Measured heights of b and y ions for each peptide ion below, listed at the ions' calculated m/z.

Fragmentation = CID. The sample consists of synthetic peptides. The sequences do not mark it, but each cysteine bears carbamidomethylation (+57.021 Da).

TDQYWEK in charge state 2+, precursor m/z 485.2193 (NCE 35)
147.113:4 = y1
217.082:30 = b2
276.155:9 = y2
345.140:10 = b3
377.182:9 = y5(2+)
434.695:4 = y6(2+)
462.235:23 = y3
508.204:8 = b4
625.298:50 = y4
694.283:7 = b5
753.357:100 = y5
823.326:12 = b6
868.384:11 = y6

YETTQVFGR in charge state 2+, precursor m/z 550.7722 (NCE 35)
175.119:2 = y1
232.140:12 = y2
293.113:42 = b2
303.672:1 = y5(2+)
354.195:1 = y6(2+)
379.209:30 = y3
394.161:10 = b3
404.719:4 = y7(2+)
469.241:1 = y8(2+)
478.277:29 = y4
495.209:2 = b4
606.336:19 = y5
623.267:9 = b5
707.383:21 = y6
722.336:11 = b6
808.431:100 = y7
869.404:9 = b7
926.425:2 = b8
937.474:3 = y8

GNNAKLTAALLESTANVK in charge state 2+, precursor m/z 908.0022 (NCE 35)
286.115:1 = b3
357.152:16 = b4
360.224:5 = y3
421.230:4 = b9(2+)
431.261:5 = y4
485.247:14 = b5
487.779:3 = y9(2+)
523.298:3 = y10(2+)
532.309:10 = y5
534.314:5 = b11(2+)
598.331:40 = b6
609.340:6 = y12(2+)
619.341:26 = y6
642.351:4 = b13(2+)
692.875:2 = b14(2+)
699.378:19 = b7
728.394:7 = b15(2+)
729.930:13 = y14(2+)
748.384:29 = y7
765.448:12 = y15(2+)
770.416:22 = b8
785.415:13 = b16(2+)
822.470:9 = y16(2+)
834.949:29 = b17(2+)
841.453:21 = b9
861.468:53 = y8
879.491:84 = y17(2+)
954.537:28 = b10
974.552:40 = y9
1045.589:41 = y10
1067.621:21 = b11
1116.626:47 = y11
1196.663:21 = b12
1217.674:100 = y12
1283.695:9 = b13
1330.758:85 = y13
1384.743:7 = b14
1455.780:7 = b15
1458.853:16 = y14
1529.890:4 = y15
1569.823:6 = b16
1643.933:1 = y16
1668.891:3 = b17
1757.976:1 = y17

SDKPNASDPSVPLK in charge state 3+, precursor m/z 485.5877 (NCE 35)
147.113:1 = y1
166.084:1 = b3(2+)
179.128:1 = y3(2+)
203.066:6 = b2
260.197:12 = y2
272.179:1 = y5(2+)
307.151:5 = b6(2+)
320.705:95 = y6(2+)
331.161:1 = b3
350.667:17 = b7(2+)
357.250:15 = y3
378.219:16 = y7(2+)
408.180:100 = b8(2+)
421.735:5 = y8(2+)
428.214:1 = b4
456.318:7 = y4
456.707:7 = b9(2+)
457.253:10 = y9(2+)
500.223:1 = b10(2+)
514.275:1 = y10(2+)
542.257:3 = b5
543.350:5 = y5
549.757:10 = b11(2+)
562.801:2 = y11(2+)
598.283:11 = b12(2+)
613.294:23 = b6
626.848:9 = y12(2+)
640.403:75 = y6
654.825:4 = b13(2+)
684.362:2 = y13(2+)
700.326:8 = b7
755.430:19 = y7
815.353:33 = b8
842.462:2 = y8
913.499:1 = y9
999.438:1 = b10
1195.559:1 = b12

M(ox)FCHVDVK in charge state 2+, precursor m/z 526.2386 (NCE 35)
230.642:1 = y4(2+)
246.181:45 = y2
295.111:2 = b2
299.171:1 = y5(2+)
346.138:1 = b5(2+)
361.208:4 = y3
379.187:1 = y6(2+)
403.652:1 = b6(2+)
452.721:1 = y7(2+)
453.186:4 = b7(2+)
455.142:3 = b3
460.277:8 = y4
592.201:2 = b4
597.336:4 = y5
691.269:4 = b5
757.366:8 = y6
806.296:100 = b6
904.435:2 = y7
905.364:16 = b7

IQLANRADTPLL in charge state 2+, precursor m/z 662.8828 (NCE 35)
242.150:8 = b2
245.186:2 = y2
342.239:42 = y3
348.711:1 = b6(2+)
355.234:4 = b3
384.230:1 = b7(2+)
393.229:1 = y7(2+)
426.271:2 = b4
441.743:1 = b8(2+)
443.286:17 = y4
450.251:1 = y8(2+)
492.267:2 = b9(2+)
540.793:18 = b10(2+)
542.311:2 = y10(2+)
558.313:1 = y5
597.336:63 = b11(2+)
606.341:3 = y11(2+)
629.350:2 = y6
696.415:5 = b6
767.452:6 = b7
785.452:2 = y7
882.479:26 = b8
899.495:7 = y8
970.532:12 = y9
983.527:100 = b9
1080.580:1 = b10
1083.616:26 = y10
1193.664:1 = b11
1211.674:1 = y11

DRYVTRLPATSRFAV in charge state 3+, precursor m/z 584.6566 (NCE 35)
189.123:1 = y2
218.103:1 = b3(2+)
272.135:6 = b2
290.166:1 = y5(2+)
318.161:1 = b5(2+)
336.192:1 = y3
376.208:1 = y7(2+)
396.212:49 = b6(2+)
424.735:9 = y8(2+)
435.199:3 = b3
452.754:10 = b7(2+)
481.277:1 = y9(2+)
492.293:4 = y4
501.280:2 = b8(2+)
534.267:10 = b4
536.799:14 = b9(2+)
559.327:5 = y10(2+)
579.325:14 = y5
587.322:1 = b10(2+)
609.851:21 = y11(2+)
630.838:4 = b11(2+)
635.315:5 = b5
659.385:31 = y12(2+)
680.373:21 = y6
708.889:2 = b12(2+)
740.917:100 = y13(2+)
751.410:18 = y7
782.423:1 = b13(2+)
791.416:1 = b6
818.968:1 = y14(2+)
848.462:55 = y8
904.500:1 = b7
961.547:16 = y9
1001.553:1 = b8
1072.590:1 = b9
1218.695:1 = y11
1260.670:1 = b11

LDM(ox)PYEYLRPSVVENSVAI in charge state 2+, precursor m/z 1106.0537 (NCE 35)
376.154:2 = b3
389.239:1 = y4
473.206:1 = b4
503.282:1 = y5
599.284:1 = b9(2+)
632.325:3 = y6
636.270:1 = b5
642.370:1 = y12(2+)
691.326:1 = b11(2+)
731.393:4 = y7
740.861:1 = b12(2+)
765.312:5 = b6
788.422:1 = y14(2+)
790.395:1 = b13(2+)
830.462:1 = y8
854.916:3 = b14(2+)
911.938:4 = b15(2+)
917.494:2 = y9
918.481:9 = y16(2+)
928.376:5 = b7
955.454:11 = b16(2+)
1014.547:48 = y10
1040.506:100 = b18(2+)
1041.460:24 = b8
1049.512:2 = y18(2+)
1170.648:27 = y11
1197.561:68 = b9
1283.732:8 = y12
1294.614:1 = b10
1381.646:3 = b11
1446.795:12 = y13
1480.714:20 = b12
1575.838:6 = y14
1579.782:17 = b13
1708.825:7 = b14
1738.901:1 = y15
1822.868:3 = b15
1835.954:8 = y16
1909.900:1 = b16
1982.989:1 = y17

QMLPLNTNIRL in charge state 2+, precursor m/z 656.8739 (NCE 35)
260.106:10 = b2
288.203:12 = y2
308.692:1 = y5(2+)
373.190:35 = b3
401.287:5 = y3
470.782:100 = y8(2+)
515.330:9 = y4
527.324:23 = y9(2+)
591.327:25 = b10(2+)
592.845:3 = y10(2+)
616.378:9 = y5
697.370:1 = b6
730.421:13 = y6
798.418:1 = b7
843.505:4 = y7
912.461:1 = b8
940.557:91 = y8
1025.545:3 = b9
1053.641:14 = y9
1181.646:1 = b10
1184.682:1 = y10

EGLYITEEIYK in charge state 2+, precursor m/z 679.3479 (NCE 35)
300.155:5 = b3
310.176:9 = y2
423.260:4 = y3
448.242:1 = y7(2+)
463.219:6 = b4
552.303:9 = y4
576.303:10 = b5
586.316:3 = y9(2+)
782.393:100 = y6
806.393:1 = b7
895.477:45 = y7
935.436:1 = b8
1048.520:5 = b9
1058.540:23 = y8
1171.625:2 = y9
1211.583:2 = b10
1228.646:1 = y10

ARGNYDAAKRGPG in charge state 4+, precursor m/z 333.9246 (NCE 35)
114.576:1 = b2(2+)
143.087:1 = b3(2+)
172.108:1 = y5(3+)
173.092:1 = y2
195.787:1 = y6(3+)
200.109:5 = b4(2+)
219.466:2 = y7(3+)
228.146:6 = b2
230.114:1 = y3
257.658:13 = y5(2+)
257.808:13 = y8(3+)
281.640:9 = b5(2+)
285.167:3 = b3
293.177:18 = y6(2+)
312.163:40 = y9(3+)
316.495:6 = b9(3+)
328.696:68 = y7(2+)
339.154:5 = b6(2+)
350.177:2 = y10(3+)
369.184:4 = y11(3+)
374.672:1 = b7(2+)
386.209:100 = y8(2+)
386.215:100 = y4
399.210:18 = b4
410.191:1 = b8(2+)
419.886:1 = b12(3+)
421.218:3 = y12(3+)
467.741:21 = y9(2+)
474.238:1 = b9(2+)
514.310:2 = y5
552.289:1 = b10(2+)
553.273:2 = y11(2+)
562.273:4 = b5
585.347:1 = y6